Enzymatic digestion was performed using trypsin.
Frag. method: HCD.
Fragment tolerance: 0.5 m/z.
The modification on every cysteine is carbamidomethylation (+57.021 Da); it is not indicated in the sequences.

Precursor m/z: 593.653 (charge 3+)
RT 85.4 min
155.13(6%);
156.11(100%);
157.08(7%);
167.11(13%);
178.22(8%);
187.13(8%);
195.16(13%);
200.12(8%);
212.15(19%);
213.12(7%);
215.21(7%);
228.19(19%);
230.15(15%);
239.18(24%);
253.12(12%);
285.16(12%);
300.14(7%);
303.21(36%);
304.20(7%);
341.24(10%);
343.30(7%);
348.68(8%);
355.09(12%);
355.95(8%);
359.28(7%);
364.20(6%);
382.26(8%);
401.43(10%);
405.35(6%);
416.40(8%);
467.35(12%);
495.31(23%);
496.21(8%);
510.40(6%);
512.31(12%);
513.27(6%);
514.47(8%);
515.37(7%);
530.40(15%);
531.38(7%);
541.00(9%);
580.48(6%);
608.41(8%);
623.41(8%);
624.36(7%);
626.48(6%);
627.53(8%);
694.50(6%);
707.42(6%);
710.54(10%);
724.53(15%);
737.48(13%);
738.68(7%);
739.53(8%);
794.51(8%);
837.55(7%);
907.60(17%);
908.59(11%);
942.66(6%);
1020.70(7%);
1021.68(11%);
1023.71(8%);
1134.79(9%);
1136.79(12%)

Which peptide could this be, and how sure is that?
TKLEDHLEGIINIFH
Est. probability: 99%
Close rivals: none

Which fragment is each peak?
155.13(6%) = ?;
156.11(100%) = y1;
157.08(7%) = ?;
167.11(13%) = ?;
178.22(8%) = ?;
187.13(8%) = ?;
195.16(13%) = ?;
200.12(8%) = ?;
212.15(19%) = b2-H2O;
213.12(7%) = ?;
215.21(7%) = ?;
228.19(19%) = ?;
230.15(15%) = b2;
239.18(24%) = ?;
253.12(12%) = ?;
285.16(12%) = ?;
300.14(7%) = ?;
303.21(36%) = y2;
304.20(7%) = ?;
341.24(10%) = ?;
343.30(7%) = b3;
348.68(8%) = ?;
355.09(12%) = ?;
355.95(8%) = ?;
359.28(7%) = ?;
364.20(6%) = ?;
382.26(8%) = ?;
401.43(10%) = ?;
405.35(6%) = ?;
416.40(8%) = y3;
467.35(12%) = ?;
495.31(23%) = ?;
496.21(8%) = ?;
510.40(6%) = ?;
512.31(12%) = b9^2 or y4-H2O;
513.27(6%) = ?;
514.47(8%) = ?;
515.37(7%) = ?;
530.40(15%) = y4;
531.38(7%) = ?;
541.00(9%) = ?;
580.48(6%) = ?;
608.41(8%) = ?;
623.41(8%) = ?;
624.36(7%) = ?;
626.48(6%) = y5-NH3;
627.53(8%) = ?;
694.50(6%) = ?;
707.42(6%) = b6-NH3;
710.54(10%) = ?;
724.53(15%) = b6;
737.48(13%) = ?;
738.68(7%) = ?;
739.53(8%) = ?;
794.51(8%) = ?;
837.55(7%) = b7;
907.60(17%) = ?;
908.59(11%) = ?;
942.66(6%) = y8;
1020.70(7%) = ?;
1021.68(11%) = ?;
1023.71(8%) = b9;
1134.79(9%) = ?;
1136.79(12%) = b10

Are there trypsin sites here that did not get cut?
The count is 1, after K2.

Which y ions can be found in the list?
y1, y2, y3, y4 and y8.